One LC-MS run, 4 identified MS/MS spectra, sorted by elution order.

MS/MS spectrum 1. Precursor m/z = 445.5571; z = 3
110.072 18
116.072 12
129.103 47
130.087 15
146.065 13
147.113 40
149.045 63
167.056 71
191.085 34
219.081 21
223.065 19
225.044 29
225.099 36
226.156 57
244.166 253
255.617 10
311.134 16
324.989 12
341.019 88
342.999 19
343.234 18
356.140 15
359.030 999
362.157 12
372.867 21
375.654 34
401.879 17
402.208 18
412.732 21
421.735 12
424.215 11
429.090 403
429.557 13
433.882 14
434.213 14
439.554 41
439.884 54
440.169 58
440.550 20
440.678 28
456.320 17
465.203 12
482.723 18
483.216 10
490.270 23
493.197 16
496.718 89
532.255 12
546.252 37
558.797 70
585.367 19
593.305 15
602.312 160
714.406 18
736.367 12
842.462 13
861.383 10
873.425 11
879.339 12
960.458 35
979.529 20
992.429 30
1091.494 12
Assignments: 110.072 imm H, 129.103 y1-18, 130.087 y1-17, 147.113 y1, 191.085 a2, 219.081 b2, 226.156 y2-18, 244.166 y2, 311.134 b5^2, 343.234 y3, 356.140 b3, 362.157 int SHH, 372.867 y9^3, 375.654 b6^2, 401.879 y10^3, 412.732 y7-18^2, 421.735 y7^2, 439.554 parent-18^3, 439.884 parent-17^3, 440.169 b7^2, 456.320 y4, 465.203 a4, 490.270 y8^2, 493.197 b4, 496.718 b8^2, 546.252 b9^2, 558.797 y9^2, 585.367 y5, 593.305 y10-18^2, 602.312 y10^2, 714.406 y6, 842.462 y7, 879.339 b7, 979.529 y8, 992.429 b8, 1091.494 b9
Rank 1: MSHHQEELVPK (very strong, 99%)

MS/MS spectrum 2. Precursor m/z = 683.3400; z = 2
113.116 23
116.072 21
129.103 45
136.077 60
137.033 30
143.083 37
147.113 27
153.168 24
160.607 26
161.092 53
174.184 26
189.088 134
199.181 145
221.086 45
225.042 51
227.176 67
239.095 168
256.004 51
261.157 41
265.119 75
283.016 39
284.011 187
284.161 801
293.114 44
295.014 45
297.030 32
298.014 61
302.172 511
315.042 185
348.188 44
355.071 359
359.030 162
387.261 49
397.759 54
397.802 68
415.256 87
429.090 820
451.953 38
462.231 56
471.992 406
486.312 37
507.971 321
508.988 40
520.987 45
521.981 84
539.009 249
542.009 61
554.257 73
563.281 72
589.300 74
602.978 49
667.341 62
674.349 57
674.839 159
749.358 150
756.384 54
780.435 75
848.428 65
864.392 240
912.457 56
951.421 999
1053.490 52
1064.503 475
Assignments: 129.103 y1-18, 147.113 y1, 161.092 a2, 189.088 b2, 199.181 int IL-28, 227.176 int IL, 261.157 y2, 284.161 b3-18, 302.172 b3, 348.188 y3, 387.261 a4, 415.256 b4, 462.231 y4, 563.281 y5, 589.300 y10^2, 749.358 y6, 864.392 y7, 951.421 y8, 1064.503 y9
Rank 1: STILSDWTNSNK (very strong, 99%)

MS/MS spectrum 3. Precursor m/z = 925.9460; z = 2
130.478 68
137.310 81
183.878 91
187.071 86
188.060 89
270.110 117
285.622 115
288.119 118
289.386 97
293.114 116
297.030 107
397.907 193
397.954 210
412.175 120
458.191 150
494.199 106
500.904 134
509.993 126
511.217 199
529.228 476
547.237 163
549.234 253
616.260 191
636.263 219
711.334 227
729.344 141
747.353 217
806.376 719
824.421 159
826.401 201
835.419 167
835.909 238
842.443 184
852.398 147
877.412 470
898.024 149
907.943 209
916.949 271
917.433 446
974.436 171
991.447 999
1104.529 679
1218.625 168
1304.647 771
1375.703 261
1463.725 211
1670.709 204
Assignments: 187.071 b2, 270.110 b3-18, 288.119 b3, 293.114 y2-18, 412.175 y3, 458.191 b5-18, 529.228 b6-18, 547.237 b6, 549.234 y4, 616.260 b7-18, 636.263 y5, 729.344 b8-18, 747.353 b8, 806.376 y7, 826.401 b17-18^2, 835.419 b17^2, 877.412 y8, 916.949 parent-18^2, 917.433 parent-17^2, 974.436 y9-17, 991.447 y9, 1104.529 y10, 1304.647 y12, 1375.703 y13
Rank 1: GETTSASLLNAGLSHTEY (very strong, 99%)

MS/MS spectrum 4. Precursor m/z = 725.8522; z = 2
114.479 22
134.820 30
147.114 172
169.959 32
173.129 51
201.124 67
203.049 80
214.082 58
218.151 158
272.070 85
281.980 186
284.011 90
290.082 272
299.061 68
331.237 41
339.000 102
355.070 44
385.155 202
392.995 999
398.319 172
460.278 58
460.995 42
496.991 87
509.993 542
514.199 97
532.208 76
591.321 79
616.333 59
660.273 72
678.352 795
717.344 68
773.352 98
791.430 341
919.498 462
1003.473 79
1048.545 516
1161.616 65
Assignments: 147.114 y1, 201.124 y2-17, 203.049 b1, 218.151 y2, 272.070 b2-18, 290.082 b2, 331.237 y3, 385.155 b3-18, 460.278 y4, 514.199 b4-18, 532.208 b4, 591.321 y5, 660.273 b5, 678.352 y6, 717.344 parent-17^2, 773.352 b6, 791.430 y7, 919.498 y8, 1048.545 y9, 1161.616 y10
Rank 1: [+42.0106]-C[+57.0215]SLEQISMELAK (very strong, 99%)

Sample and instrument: The origin of the sample is Homo sapiens. Fragmentation technique: HCD.